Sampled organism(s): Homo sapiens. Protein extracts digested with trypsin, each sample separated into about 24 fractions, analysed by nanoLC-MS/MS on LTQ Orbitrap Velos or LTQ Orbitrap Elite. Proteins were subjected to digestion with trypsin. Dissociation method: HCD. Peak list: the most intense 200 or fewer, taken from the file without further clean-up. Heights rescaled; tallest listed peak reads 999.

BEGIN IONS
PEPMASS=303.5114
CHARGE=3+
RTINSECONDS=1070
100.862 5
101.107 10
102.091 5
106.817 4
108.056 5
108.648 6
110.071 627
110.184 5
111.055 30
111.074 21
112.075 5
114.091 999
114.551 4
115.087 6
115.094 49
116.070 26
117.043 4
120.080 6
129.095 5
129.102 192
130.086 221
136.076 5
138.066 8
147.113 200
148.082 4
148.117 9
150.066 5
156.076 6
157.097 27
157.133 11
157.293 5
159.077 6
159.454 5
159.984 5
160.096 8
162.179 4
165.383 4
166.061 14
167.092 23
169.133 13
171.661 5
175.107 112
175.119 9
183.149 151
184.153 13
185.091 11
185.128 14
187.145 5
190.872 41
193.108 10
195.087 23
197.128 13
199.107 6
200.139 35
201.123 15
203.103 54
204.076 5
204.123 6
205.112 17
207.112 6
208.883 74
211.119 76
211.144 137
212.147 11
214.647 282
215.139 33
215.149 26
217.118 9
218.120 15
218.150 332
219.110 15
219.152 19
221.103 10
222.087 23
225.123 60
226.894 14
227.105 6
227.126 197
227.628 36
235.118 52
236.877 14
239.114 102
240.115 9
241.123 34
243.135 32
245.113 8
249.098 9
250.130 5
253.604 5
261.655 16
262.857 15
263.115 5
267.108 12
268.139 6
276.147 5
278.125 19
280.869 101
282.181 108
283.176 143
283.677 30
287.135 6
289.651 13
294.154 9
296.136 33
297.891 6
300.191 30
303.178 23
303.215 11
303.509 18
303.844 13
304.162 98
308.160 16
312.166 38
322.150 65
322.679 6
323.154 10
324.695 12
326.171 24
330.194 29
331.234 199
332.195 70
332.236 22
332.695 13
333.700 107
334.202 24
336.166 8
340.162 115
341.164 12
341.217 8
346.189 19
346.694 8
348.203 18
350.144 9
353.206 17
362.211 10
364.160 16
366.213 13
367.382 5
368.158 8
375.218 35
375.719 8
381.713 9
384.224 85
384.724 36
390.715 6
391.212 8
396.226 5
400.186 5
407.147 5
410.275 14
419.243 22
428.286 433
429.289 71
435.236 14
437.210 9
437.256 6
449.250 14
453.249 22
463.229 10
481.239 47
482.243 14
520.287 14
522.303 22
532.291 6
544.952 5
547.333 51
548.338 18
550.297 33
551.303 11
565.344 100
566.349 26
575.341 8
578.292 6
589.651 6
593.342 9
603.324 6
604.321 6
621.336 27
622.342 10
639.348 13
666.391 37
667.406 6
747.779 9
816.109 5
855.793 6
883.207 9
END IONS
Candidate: (+42.01)-VTTHPLAK (prob. 99%)
Mass error: -0.4 ppm; Cleavages seen: 7 of 7; Source protein: Parkinson disease protein 7 (PARK7, Q99497); Position in protein: 123-130; Organism: Homo sapiens; Measured neutral mass: 907.512 Da
Peak identities: y1+ at 147.113; y2+ at 218.150; y3+ at 331.234; y4+ at 428.286; y4++ at 214.647; y5+ at 565.344; y5++ at 283.176; y6+ at 666.391; y6++ at 333.700; y7++ at 384.224; b2+ at 243.135; b4+ at 481.239; b4++ at 241.123; b5+ at 578.292; b5++ at 289.651; b6++ at 346.189; b7++ at 381.713; y1-H2O+ at 129.102; y1-NH3+ at 130.086; y2-H2O+ at 200.139; y2-NH3+ at 201.123; y4-H2O+ at 410.275; y6-H2O++ at 324.695; y7-H2O++ at 375.218; b2-H2O+ at 225.123; b3-H2O+ at 326.171; b4-H2O+ at 463.229; a1+ at 114.091; a2+ at 215.139; a5+ at 550.297; precursor+++ at 303.509; int(LA-CO) at 157.133; int(TT-CO) at 175.107; int(PL-CO) at 183.149; int(TT-H2O) at 185.091; int(LA) at 185.128; int(TT) at 203.103; int(TH-CO) at 211.119; int(PL) at 211.144; int(TH-H2O) at 221.103; int(HP) at 235.118; int(TH) at 239.114; int(PLA) at 282.181; int(TTH-H2O) at 322.150; int(THP) at 336.166; int(TTH) at 340.162; int(HPL) at 348.203; int(HPLA) at 419.243; int(TTHP) at 437.210; int(THPL) at 449.250; Imm-K at 101.107; Imm-H at 110.071; Imm-H isotope at 111.074; a1+ isotope at 115.094; y1+ isotope at 148.117; int(PL-CO) isotope at 184.153; int(PL) isotope at 212.147; y4++ isotope at 215.149; y2+ isotope at 219.152; int(TH) isotope at 240.115; y5++ isotope at 283.677; precursor+++ isotope at 303.844; int(TTH-H2O) isotope at 323.154; y3+ isotope at 332.236; y6++ isotope at 334.202; int(TTH) isotope at 341.164; b6++ isotope at 346.694; y7-H2O++ isotope at 375.719; y7++ isotope at 384.724; y4+ isotope at 429.289; b4+ isotope at 482.243; a5+ isotope at 551.303; y5+ isotope at 566.349